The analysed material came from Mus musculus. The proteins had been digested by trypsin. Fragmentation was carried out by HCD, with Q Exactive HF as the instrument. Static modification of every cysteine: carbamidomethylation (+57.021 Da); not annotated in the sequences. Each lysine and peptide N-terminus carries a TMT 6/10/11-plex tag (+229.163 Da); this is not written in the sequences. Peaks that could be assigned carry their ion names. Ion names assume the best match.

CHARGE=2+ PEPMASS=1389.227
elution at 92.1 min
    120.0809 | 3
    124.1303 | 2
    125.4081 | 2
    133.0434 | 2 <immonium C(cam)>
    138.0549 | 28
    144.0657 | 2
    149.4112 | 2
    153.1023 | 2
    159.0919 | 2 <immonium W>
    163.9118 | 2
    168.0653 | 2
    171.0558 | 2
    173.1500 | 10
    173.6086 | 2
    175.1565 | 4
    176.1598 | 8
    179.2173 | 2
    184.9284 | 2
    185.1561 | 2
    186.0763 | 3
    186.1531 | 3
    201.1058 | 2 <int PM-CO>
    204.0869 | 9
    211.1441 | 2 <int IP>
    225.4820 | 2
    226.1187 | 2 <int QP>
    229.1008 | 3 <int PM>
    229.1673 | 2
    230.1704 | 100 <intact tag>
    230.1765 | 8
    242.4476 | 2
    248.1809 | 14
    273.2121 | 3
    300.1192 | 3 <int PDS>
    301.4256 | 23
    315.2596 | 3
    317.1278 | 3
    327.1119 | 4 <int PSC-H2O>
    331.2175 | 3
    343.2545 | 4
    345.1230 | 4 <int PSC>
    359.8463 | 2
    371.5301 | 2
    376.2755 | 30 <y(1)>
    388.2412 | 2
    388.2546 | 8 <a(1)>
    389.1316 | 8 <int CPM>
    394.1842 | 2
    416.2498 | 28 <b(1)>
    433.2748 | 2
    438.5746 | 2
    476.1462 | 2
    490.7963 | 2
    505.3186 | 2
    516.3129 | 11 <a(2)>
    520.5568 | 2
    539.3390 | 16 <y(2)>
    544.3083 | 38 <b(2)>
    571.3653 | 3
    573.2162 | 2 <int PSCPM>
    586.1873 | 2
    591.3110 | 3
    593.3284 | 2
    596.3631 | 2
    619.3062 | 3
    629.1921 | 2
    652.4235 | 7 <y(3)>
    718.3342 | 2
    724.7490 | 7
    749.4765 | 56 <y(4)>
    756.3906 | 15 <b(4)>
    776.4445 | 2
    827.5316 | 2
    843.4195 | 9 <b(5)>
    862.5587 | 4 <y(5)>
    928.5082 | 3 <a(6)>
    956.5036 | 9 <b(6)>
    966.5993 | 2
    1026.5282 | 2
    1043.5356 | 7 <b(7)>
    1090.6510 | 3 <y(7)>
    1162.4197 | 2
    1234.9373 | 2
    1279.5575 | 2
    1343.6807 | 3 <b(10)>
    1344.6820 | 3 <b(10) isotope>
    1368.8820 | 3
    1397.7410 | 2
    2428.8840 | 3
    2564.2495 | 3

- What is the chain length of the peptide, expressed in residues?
  A total of 20 residues.

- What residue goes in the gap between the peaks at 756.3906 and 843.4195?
  Gap 87.0289: serine (S), residue mass 87.0320.

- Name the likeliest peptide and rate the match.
  WQPDSISVSNPSCPMIPLYK (prob. 99%)

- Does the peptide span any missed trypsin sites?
  Count: 0.